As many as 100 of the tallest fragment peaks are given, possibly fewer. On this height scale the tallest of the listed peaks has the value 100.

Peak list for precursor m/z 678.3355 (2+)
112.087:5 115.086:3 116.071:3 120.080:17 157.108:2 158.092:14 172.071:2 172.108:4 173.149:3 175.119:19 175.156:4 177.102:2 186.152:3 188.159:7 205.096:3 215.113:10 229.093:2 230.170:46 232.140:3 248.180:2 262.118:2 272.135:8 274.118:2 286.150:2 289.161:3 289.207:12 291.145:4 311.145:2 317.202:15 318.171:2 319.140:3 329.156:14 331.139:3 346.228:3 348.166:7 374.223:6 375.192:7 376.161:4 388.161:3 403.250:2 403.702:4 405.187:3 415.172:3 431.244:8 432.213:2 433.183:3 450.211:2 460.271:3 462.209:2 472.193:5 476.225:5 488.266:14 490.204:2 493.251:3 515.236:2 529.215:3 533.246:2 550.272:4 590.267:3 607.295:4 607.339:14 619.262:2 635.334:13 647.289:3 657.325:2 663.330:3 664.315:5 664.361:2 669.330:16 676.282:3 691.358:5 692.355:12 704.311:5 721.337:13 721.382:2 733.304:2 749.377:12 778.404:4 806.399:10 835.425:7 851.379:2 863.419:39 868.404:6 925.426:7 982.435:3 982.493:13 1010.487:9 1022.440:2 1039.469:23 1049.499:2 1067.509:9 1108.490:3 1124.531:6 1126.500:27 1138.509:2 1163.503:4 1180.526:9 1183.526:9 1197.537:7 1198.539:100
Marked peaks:
- 175.119: y1
- 232.140: y2
- 289.161: y3
- 493.251: y5
- 550.272: y6
- 607.295: y7
- 664.315: y8
- 721.337: y9
- 868.404: y10
- 925.426: y11
- 1039.469: y13
- 317.202: b1
- 374.223: b2
- 431.244: b3
- 488.266: b4
- 635.334: b5
- 692.355: b6
- 749.377: b7
- 806.399: b8
- 863.419: b9
- 1010.487: b10
- 1067.509: b11
- 1124.531: b12
- 157.108: y1-H2O
- 158.092: y1-NH3
- 215.113: y2-NH3
- 272.135: y3-NH3
- 329.156: y4-NH3
- 476.225: y5-NH3
- 533.246: y6-NH3
- 590.267: y7-NH3
- 647.289: y8-NH3
- 704.311: y9-NH3
- 851.379: y10-NH3
- 1022.440: y13-NH3
- 1049.499: b11-H2O
- 289.207: a1
- 346.228: a2
- 403.250: a3
- 460.271: a4
- 607.339: a5
- 664.361: a6
- 721.382: a7
- 778.404: a8
- 835.425: a9
- 982.493: a10
- 669.330: p-H2O++
- 172.071: internal GGG
- 177.102: internal GF-CO
- 205.096: internal GF
- 229.093: internal GGGG
- 262.118: internal GGF
- 319.140: internal GGGF
- 112.087: R-NH3 immonium
- 120.080: F immonium
- 230.170: whole tag
Ranking:
1) (+229.16)-SGGGFGGGGFGGGR [confident, 99%]
Chemical formula: C55[13C]4H87N18[15N]O18
Calculated monoisotopic mass: 1354.6581 Da
Precursor mass error: -1.2 ppm
Share of listed intensity explained: 64%
Protein match: Keratin, type II cytoskeletal 2 epidermal (KRT2, P35908)
Species: Homo sapiens
Peptide ends: one end was not made by the enzyme
Order taken from the database: none

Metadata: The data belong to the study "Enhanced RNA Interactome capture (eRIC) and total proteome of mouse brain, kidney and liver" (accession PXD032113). The sample derives from Mus musculus. Ex vivo enhanced RNA interactome capture (eRIC) was used to define the RNA-bound proteomes of mouse brain, kidney and liver, comparing UV-crosslinked organ cryosections with non-crosslinked controls and with the total proteome input. Conditions of this sample: strain: C57BL/6J; genotype: wild type. Digestion was done with trypsin. The peptides were measured on Orbitrap Fusion Lumos.